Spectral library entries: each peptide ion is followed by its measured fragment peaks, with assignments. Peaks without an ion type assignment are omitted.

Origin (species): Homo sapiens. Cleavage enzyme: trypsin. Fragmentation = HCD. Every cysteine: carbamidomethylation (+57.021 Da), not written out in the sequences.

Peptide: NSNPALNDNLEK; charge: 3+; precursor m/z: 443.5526
102.055	6	immonium E
129.102	20	y1-H2O
130.086	19	y1-NH3
141.102	8	internal PA-CO
147.113	29	y1
169.097	13	internal PA
174.087	5	a2
184.072	6	b2-H2O
185.056	19	b2-NH3
200.139	5	internal LN-CO
202.082	100	b2
212.103	16	internal NP
228.134	11	internal LN
230.077	40	internal ND
258.145	25	y2-H2O
276.155	18	y2
283.140	9	internal NPA
288.130	9	a3
298.114	12	b3-H2O
299.098	16	b3-NH3
316.125	45	b3
343.161	8	internal LND
344.120	20	internal NDN
357.176	7	internal NLE
389.239	14	y3
396.151	27	b4-NH3
413.177	36	b4
456.220	4	a5
457.204	12	internal LNDN
466.204	4	b5-H2O
467.188	16	b5-NH3
484.215	13	b5
486.255	6	y4-NH3
503.282	20	y4
618.309	23	y5
715.324	13	y6-NH3
732.352	44	y6
828.409	8	y7-NH3
845.436	21	y7
916.473	5	y8
Assignment confidence: very high, 99%

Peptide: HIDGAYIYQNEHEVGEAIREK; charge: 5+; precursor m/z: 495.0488
101.072	2	immonium Q
102.056	3	immonium E
110.072	19	immonium H
129.103	8	y1-H2O
130.087	3	y1-NH3
136.076	100	immonium Y
147.114	5	y1
157.098	1	internal VG
187.073	2	internal GE
223.156	8	a2
249.100	2	internal EH-H2O
249.161	13	internal YI-CO
251.151	8	b2
258.146	1	y2-H2O
267.110	3	internal EH
277.156	3	internal YI
292.131	6	internal YQ
308.694	3	y5^2
348.168	3	b3-H2O
363.142	1	internal NEH-H2O
364.208	1	y6-H2O^2
366.179	2	b3
381.153	5	internal NEH
401.727	2	y7^2
423.200	5	b4
432.259	3	y3
451.262	1	y8^2
470.906	1	y12^3
476.228	1	b5-H2O
510.196	2	internal NEHE
515.783	1	y9^2
545.344	3	y4
567.947	10	y14^3
584.312	6	y10^2
616.381	7	y5
629.306	6	a6
648.832	2	y11^2
657.302	25	b6
697.336	4	y12-NH3^2
705.855	12	y12^2
745.427	2	y6
760.881	4	y13-H2O^2
761.375	11	y13-NH3^2
769.885	5	y13^2
770.387	7	b7
802.446	13	y7
851.417	6	y14^2
901.516	6	y8
1030.558	3	y9
1167.615	1	y10
Assignment confidence: very high, 99%

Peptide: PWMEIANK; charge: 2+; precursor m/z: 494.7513
129.103	34	y1-H2O
130.086	9	y1-NH3
147.113	13	y1
158.093	1	internal AN-CO
159.092	18	immonium W
185.129	2	internal IA
186.088	2	internal AN
233.095	2	internal ME-CO
243.144	3	y2-H2O
244.130	8	y2-NH3
256.145	65	a2
261.091	15	internal ME
261.156	26	y2
284.140	70	b2
290.133	3	internal WM-CO
299.170	1	internal IAN
315.166	5	y3-NH3
318.127	4	internal WM
332.193	29	y3
374.175	10	internal MEI
415.178	11	b3
428.251	3	y4-NH3
437.708	5	y7-NH3^2
445.212	6	internal MEIA
445.277	22	y4
446.228	2	y7^2
447.171	10	internal WME
486.237	2	precursor-NH3^2
516.229	1	a4
544.224	21	b4
556.311	4	y5-H2O
560.256	5	internal WMEI
574.320	22	y5
629.310	1	a5
657.307	8	b5
688.338	5	y6-NH3
705.361	100	y6
728.341	6	b6
874.418	4	y7-NH3
891.439	63	y7
Assignment confidence: very high, 99%